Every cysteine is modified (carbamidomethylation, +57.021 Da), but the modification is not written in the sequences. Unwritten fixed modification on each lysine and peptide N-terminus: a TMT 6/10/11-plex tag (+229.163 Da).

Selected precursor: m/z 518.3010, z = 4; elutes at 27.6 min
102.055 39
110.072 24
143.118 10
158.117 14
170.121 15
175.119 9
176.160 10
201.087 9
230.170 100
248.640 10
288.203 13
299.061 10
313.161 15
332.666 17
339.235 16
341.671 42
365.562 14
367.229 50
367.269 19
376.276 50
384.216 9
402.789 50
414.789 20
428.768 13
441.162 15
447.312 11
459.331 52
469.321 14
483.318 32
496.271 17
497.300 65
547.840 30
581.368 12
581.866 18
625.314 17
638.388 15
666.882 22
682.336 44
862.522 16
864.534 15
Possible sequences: {"HEEGLNEDLAKK": "99%"}
Modified residues: only the fixed ones
Calculated mass: 2069.1726 Da
Precursor error: +1.1 ppm
Cleavages seen: 10 of 11
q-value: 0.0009
Protein: SNF-related serine/threonine-protein kinase (Snrk, Q8VDU5)
Residues: 107-118
Taxon: Mus musculus
Neutral mass: 2069.175 Da
Order taken from the database: E7-D8
Fragment matches: 230.170 whole tag | 459.331 y4++ | 367.229 b1 | 376.276 y1 | 402.789 y3++ | 682.336 b4 | 341.671 b4++ | 102.055 immonium E | 110.072 immonium H | 367.269 y2++ | 332.666 b4-H2O++ | 496.271 b2 | 625.314 b3 | 339.235 a1 | 638.388 y7++ | 313.161 b3++ | 581.368 y6++ | 248.640 b2++

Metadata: organism=Mus musculus. Experimental condition: strain: C57BL/6 background; material: tibialis anterior muscle; health: mixed: healthy and Duchenne muscular dystrophy models; multiplexed genotypes: wild type, mdx, mdx52 (3 mice each); fraction: IEF fraction 72. Protein digestion was performed with trypsin. Precursors were fragmented using HCD; instrument: Q Exactive.